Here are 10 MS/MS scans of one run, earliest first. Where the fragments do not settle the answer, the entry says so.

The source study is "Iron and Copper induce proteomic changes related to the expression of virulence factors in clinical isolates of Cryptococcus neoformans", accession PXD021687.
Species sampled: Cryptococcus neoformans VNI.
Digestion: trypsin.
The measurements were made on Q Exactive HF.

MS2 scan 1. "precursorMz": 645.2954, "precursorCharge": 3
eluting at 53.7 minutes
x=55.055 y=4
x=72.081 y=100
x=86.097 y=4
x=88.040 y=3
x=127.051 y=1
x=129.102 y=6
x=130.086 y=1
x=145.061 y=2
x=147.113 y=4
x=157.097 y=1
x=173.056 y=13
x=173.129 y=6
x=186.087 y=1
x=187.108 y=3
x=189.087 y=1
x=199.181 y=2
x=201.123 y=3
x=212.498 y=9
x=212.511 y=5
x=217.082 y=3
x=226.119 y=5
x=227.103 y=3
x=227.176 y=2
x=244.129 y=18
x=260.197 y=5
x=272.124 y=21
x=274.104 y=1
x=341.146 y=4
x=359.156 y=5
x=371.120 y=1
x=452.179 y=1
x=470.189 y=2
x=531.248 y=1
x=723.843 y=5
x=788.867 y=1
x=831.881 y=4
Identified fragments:
147.11 y1 +K
260.20 y2 +L
723.84 y12++
831.88 y14++ +SE
173.06 b2 +DG
272.12 b3 +V
359.16 b4 +S
129.10 y1-H2O
130.09 y1-NH3
341.15 b4-H2O
470.19 b5-H2O
88.04 a1
145.06 a2
244.13 a3
157.10 internal GV
186.09 internal GQ
187.11 internal VS
189.09 internal SE-CO
217.08 internal SE
274.10 internal SEG
72.08 imm(V)
86.10 imm(L/I)
Leading candidate: DGVSEGQYAHC[Carbamidomethyl]VNQELK, fairly high
Share of listed intensity explained: 83%; Organism: Cryptococcus neoformans

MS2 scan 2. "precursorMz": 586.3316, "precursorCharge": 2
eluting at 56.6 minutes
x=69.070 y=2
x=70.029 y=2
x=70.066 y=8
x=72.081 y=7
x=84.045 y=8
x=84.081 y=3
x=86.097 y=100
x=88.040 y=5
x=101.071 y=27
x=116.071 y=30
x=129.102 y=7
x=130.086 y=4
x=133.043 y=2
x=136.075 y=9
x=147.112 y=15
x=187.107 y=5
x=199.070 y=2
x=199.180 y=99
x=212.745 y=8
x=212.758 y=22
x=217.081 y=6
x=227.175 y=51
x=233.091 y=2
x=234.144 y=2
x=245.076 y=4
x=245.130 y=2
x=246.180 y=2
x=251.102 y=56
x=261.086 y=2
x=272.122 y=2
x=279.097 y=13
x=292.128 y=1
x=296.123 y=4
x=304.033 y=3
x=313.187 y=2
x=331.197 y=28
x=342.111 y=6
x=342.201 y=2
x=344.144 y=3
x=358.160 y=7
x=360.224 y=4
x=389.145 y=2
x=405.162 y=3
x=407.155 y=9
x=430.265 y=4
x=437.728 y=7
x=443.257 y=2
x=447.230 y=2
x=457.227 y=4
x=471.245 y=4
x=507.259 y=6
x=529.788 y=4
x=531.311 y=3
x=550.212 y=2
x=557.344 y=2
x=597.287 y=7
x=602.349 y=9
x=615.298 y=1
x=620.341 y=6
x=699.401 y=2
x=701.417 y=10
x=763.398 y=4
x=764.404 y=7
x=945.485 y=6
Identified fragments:
147.11 y1 +K
234.14 y2 +S
331.20 y3 +P
430.27 y4 +V
531.31 y5 +T
602.35 y6 +A
701.42 y7 +V
945.49 y9 +DE
529.79 y10++ +L
227.18 b2 +IL
342.20 b3 +D
471.25 b4 +E
129.10 y1-H2O
130.09 y1-NH3
313.19 y3-H2O
199.18 a2
217.08 internal DE-CO
245.08 internal DE
344.14 internal DEV
358.16 internal LDE
457.23 internal LDEV
70.07 imm(P)
72.08 imm(V)
84.05 imm(E-H2O)
84.08 imm(K-NH3)
86.10 imm(L/I)
88.04 imm(D)
Leading candidate: ILDEVATVPSK, high
Share of listed intensity explained: 60%; Organism: Cryptococcus neoformans

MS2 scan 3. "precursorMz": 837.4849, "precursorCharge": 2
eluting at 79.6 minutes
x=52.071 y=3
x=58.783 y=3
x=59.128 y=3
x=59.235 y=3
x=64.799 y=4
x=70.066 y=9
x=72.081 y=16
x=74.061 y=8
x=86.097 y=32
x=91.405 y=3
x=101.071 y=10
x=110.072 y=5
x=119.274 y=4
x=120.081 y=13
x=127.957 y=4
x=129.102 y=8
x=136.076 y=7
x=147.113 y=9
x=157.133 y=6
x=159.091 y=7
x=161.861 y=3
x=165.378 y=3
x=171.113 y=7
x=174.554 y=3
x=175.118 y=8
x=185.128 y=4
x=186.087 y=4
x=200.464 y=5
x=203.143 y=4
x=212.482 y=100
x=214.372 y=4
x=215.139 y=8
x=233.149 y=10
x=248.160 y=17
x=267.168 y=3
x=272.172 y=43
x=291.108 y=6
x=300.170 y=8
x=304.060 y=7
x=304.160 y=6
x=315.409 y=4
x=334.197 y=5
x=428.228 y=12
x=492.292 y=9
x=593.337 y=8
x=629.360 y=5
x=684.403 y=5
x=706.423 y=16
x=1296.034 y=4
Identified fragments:
147.11 y1 +K
248.16 y2 +T
629.36 y6
185.13 b2 +IA
492.29 b5 +LGH
593.34 b6 +T
706.42 b7 +L
129.10 y1-H2O
157.13 a2
70.07 imm(P)
72.08 imm(V)
74.06 imm(T)
86.10 imm(L/I)
110.07 imm(H)
Leading candidate: IALGHTLPELPNAVTK, fairly high
Share of listed intensity explained: 32%; Organism: Cryptococcus neoformans

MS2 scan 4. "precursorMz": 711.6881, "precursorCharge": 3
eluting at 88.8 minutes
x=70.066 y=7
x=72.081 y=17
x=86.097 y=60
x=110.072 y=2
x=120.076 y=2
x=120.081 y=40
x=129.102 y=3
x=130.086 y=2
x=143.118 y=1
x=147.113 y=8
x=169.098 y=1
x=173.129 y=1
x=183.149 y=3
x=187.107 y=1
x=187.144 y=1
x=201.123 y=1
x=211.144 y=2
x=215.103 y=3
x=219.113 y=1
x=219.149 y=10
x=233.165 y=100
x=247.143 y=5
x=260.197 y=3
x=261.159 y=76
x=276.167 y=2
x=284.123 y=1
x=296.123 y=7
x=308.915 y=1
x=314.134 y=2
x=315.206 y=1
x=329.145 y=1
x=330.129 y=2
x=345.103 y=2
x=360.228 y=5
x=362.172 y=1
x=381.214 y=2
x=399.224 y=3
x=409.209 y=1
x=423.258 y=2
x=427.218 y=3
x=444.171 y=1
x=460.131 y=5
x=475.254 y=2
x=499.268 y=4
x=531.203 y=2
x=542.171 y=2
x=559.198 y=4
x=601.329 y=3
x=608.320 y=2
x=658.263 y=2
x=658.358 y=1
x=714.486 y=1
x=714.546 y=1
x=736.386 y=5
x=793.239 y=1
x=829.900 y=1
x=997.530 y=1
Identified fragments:
147.11 y1 +K
260.20 y2 +L
423.26 y3 +Y
736.39 y6 +PSE
608.32 y11++
829.90 y15++
261.16 b2 +LF
360.23 b3 +V
475.25 b4 +D
129.10 y1-H2O
130.09 y1-NH3
233.17 a2
173.13 internal VT-CO
187.11 internal VD-CO
201.12 internal VT
215.10 internal VD
219.15 internal FV-CO
247.14 internal FV
329.15 internal NDV
330.13 internal VDD
345.10 internal DDN
362.17 internal FVD
444.17 internal VDDN
460.13 internal DDND
70.07 imm(P)
72.08 imm(V)
86.10 imm(L/I)
110.07 imm(H)
120.08 imm(F)
Leading candidate: LFVDDNDVTIAGHPSEYLK, fairly high
Share of listed intensity explained: 86%
Another precursor seems to contribute: ESPLPADLPIDTR/2 at m/z 712.38, with y2 276.17, b3 314.13, b4 427.22, y5 601.33, y9 997.53

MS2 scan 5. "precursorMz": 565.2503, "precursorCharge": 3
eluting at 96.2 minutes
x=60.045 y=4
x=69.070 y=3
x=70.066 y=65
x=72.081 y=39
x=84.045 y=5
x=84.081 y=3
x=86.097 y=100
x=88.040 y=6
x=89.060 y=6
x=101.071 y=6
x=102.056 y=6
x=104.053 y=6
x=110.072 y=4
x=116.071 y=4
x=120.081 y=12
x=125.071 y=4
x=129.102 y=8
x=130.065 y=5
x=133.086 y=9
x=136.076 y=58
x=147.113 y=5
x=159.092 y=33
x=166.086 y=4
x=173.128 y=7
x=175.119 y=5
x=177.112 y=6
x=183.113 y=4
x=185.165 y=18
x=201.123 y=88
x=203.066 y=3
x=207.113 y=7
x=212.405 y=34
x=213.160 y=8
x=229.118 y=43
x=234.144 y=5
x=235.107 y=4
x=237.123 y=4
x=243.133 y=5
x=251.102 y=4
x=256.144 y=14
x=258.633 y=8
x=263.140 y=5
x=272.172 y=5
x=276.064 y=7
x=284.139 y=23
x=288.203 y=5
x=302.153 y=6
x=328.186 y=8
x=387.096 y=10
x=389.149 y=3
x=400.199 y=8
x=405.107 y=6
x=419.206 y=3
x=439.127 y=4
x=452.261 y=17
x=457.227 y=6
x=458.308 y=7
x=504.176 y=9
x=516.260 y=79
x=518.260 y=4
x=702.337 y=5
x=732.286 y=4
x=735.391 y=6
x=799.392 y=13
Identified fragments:
175.12 y1 +R
272.17 y2 +P
419.21 y3 +M[Oxidation]
516.26 y4 +P
258.63 y4++
702.34 y5 +W
799.39 y6 +P
400.20 y6++
229.12 b2 +DI
328.19 b3 +V
457.23 b4 +E
732.29 b6 +C[Carbamidomethyl]D
452.26 y4-CH4SO
735.39 y6-CH4SO
88.04 a1
201.12 a2
185.17 internal IV-CO
213.16 internal IV
256.14 internal PW-CO
276.06 internal C[Carbamidomethyl]D
284.14 internal PW
387.10 internal EC[Carbamidomethyl]D-H2O
389.15 internal VEC[Carbamidomethyl]
405.11 internal EC[Carbamidomethyl]D
439.13 internal C[Carbamidomethyl]DY
504.18 internal VEC[Carbamidomethyl]D
70.07 imm(P)
72.08 imm(V)
84.05 imm(E-H2O)
86.10 imm(L/I)
102.06 imm(E)
104.05 imm(M)
136.08 imm(Y)
159.09 imm(W)
Leading candidate: DIVEC[Carbamidomethyl]DYPWPM[Oxidation]PR, high
Share of listed intensity explained: 79%; Organism: Cryptococcus neoformans

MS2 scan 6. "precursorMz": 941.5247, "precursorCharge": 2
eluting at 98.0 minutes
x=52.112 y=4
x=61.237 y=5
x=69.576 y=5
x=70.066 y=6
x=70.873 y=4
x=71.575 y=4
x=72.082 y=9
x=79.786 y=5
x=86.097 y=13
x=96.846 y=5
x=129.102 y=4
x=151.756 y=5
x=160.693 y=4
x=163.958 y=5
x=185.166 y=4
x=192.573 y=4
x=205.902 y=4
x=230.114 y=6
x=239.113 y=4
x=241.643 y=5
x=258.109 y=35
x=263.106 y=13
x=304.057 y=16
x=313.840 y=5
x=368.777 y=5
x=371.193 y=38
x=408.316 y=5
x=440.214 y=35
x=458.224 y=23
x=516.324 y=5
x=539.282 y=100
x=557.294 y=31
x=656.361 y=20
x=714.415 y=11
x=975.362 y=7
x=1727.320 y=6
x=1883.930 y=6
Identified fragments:
516.32 y4
258.11 b3 +[Acetyl]-SGA
371.19 b4 +L
458.22 b5 +S
557.29 b6 +V
656.36 b7 +V
129.10 y1-H2O
440.21 b5-H2O
539.28 b6-H2O
230.11 a3
70.07 imm(P)
72.08 imm(V)
86.10 imm(L/I)
Leading candidate: [Acetyl]-SGALSVVPAGVITGDNVRK, fairly high
Share of listed intensity explained: 70%; Organism: Cryptococcus neoformans

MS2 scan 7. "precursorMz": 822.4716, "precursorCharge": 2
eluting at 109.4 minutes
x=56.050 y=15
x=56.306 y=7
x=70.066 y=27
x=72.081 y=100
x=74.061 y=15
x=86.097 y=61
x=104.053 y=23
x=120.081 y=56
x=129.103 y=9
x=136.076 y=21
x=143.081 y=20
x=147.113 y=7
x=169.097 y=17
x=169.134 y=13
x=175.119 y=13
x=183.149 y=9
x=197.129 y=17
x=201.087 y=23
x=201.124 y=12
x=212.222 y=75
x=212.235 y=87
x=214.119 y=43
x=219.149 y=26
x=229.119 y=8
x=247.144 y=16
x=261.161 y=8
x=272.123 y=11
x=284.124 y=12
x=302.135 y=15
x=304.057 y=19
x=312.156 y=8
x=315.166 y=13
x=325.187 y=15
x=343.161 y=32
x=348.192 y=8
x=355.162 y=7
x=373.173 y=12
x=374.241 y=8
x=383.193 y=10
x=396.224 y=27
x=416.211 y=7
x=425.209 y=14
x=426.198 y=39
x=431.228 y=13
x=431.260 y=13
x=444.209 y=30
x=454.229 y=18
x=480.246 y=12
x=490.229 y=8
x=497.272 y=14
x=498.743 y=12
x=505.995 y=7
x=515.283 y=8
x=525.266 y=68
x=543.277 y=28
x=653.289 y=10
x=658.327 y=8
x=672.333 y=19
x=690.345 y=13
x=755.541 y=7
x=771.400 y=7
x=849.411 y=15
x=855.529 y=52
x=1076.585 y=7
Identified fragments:
147.11 y1 +K
374.24 y4 +GGI
431.26 y5 +G
855.53 y9
143.08 b2 +AA
214.12 b3 +A
343.16 b4 +E
444.21 b5 +T
543.28 b6 +V
690.35 b7 +F
129.10 y1-H2O
426.20 b5-H2O
525.27 b6-H2O
672.33 b7-H2O
771.40 b8-H2O
315.17 a4
416.21 a5
515.28 a6
169.13 internal VP-CO
197.13 internal VP
201.09 internal AE
201.12 internal TV
219.15 internal VF-CO
247.14 internal VF
272.12 internal AAE
284.12 internal AET-H2O
302.14 internal AET
348.19 internal TVF
373.17 internal AAET
70.07 imm(P)
72.08 imm(V)
74.06 imm(T)
86.10 imm(L/I)
120.08 imm(F)
Leading candidate: AAAETVFVPLTIGGGIK, high
Share of listed intensity explained: 62%; Organism: Cryptococcus neoformans

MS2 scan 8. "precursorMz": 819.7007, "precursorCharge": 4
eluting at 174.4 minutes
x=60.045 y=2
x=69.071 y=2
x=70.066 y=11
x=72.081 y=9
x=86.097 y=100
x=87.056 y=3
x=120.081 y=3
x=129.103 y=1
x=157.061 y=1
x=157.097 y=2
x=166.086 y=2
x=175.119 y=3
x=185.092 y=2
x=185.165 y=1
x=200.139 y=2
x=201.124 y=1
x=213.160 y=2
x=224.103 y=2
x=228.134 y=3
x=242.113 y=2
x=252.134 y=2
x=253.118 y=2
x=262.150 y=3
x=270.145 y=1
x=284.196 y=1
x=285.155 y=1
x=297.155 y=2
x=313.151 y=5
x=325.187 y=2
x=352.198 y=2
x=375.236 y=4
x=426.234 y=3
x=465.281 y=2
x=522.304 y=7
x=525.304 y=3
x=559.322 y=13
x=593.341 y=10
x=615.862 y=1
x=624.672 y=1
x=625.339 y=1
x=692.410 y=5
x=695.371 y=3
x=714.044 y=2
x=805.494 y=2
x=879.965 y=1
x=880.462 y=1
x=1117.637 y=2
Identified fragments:
175.12 y1 +R
262.15 y2 +S
375.24 y3 +I
522.30 y4 +F
593.34 y5 +A
692.41 y6 +V
805.49 y7 +L
1117.64 y11
559.32 y11++
615.86 y12++ +L
352.20 b3 +TIH
465.28 b4 +I
695.37 b6 +ET
879.97 b16++
624.67 b17+++ +I
157.10 internal PS-CO
185.09 internal PS
185.17 internal LV-CO
200.14 internal IN-CO
201.12 internal IS
213.16 internal LV
224.10 internal PSG-H2O
228.13 internal IN
242.11 internal PSG
284.20 internal ALV
313.15 internal PSGA
325.19 internal PIN
426.23 internal PSGAL
525.30 internal PINIS
60.05 imm(S)
70.07 imm(P)
72.08 imm(V)
86.10 imm(L/I)
87.06 imm(N)
120.08 imm(F)
880.46 b16++ iso1
Leading candidate: TIHIETPWGKPSSPINISSLPSGALVAFISR, fairly high
Share of listed intensity explained: 93%; Organism: Cryptococcus neoformans

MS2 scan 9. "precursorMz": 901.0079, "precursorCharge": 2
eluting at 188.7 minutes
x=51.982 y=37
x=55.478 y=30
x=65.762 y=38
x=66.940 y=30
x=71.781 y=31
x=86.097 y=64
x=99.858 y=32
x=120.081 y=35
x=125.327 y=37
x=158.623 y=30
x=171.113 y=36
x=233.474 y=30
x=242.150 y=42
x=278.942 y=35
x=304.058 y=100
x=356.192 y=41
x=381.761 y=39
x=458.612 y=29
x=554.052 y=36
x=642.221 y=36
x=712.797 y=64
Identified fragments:
171.11 b2 +GL
242.15 b3 +A
356.19 b4 +N
86.10 imm(L/I)
Leading candidate: GLANPTALLLSSLMMLR, low

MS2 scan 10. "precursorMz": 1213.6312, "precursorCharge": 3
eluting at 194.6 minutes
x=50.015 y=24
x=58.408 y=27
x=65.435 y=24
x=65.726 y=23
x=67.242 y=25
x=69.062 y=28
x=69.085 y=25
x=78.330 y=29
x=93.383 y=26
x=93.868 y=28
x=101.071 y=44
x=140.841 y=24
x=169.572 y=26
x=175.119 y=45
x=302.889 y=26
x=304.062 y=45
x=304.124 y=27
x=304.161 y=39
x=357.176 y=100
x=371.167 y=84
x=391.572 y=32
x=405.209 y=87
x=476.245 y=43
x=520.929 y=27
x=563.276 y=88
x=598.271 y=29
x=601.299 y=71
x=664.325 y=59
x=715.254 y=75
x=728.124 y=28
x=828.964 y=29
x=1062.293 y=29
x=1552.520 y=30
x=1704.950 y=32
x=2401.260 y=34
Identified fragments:
175.12 y1 +R
304.16 y2 +E
405.21 y3 +T
476.25 y4 +A
563.28 y5 +S
664.33 y6 +T
371.17 b3 +NQQ
101.07 imm(Q)
Leading candidate: NQQPEPGAAPFVPGNLPLSTVLSLVVDSFTSATER, low